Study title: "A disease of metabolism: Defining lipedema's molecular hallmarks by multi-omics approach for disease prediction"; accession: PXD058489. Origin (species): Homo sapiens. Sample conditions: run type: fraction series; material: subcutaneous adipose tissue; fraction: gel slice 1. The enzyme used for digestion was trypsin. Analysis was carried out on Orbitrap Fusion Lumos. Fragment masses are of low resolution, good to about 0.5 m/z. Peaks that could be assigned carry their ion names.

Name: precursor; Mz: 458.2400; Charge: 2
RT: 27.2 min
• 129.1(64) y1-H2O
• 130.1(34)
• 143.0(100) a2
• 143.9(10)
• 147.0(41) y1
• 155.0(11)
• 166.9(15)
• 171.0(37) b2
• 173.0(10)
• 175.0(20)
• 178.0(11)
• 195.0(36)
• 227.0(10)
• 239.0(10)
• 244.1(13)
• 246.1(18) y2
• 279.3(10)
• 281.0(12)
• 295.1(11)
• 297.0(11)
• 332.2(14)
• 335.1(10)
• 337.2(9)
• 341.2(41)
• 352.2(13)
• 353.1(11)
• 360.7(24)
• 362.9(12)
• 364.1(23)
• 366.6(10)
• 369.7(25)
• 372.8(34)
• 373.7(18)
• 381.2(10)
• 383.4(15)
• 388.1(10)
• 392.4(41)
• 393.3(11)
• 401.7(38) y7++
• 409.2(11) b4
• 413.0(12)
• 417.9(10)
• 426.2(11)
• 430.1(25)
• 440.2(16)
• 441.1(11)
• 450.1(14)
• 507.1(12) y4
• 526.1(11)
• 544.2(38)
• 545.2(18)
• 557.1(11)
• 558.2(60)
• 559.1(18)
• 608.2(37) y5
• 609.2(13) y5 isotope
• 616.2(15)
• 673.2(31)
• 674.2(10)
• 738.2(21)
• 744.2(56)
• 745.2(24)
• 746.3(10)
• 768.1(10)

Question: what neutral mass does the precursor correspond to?
914.465 Da = 2 × (m/z − 1.00728).

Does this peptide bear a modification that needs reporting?
Yes, this peptide carries oxidation on M6.

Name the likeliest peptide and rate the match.
IGHTNM[Oxidation]VK
ID confidence: confident, 99%

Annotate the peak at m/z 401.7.
What appears at m/z 401.7 is y7++, namely the last 7 residues (GHTNMVK), charge 2+.

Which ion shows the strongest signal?
You are looking at a2 at m/z 143.0, which corresponds to the first 2 residues (IG), charge 1+, minus CO.

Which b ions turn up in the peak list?
b2 and b4.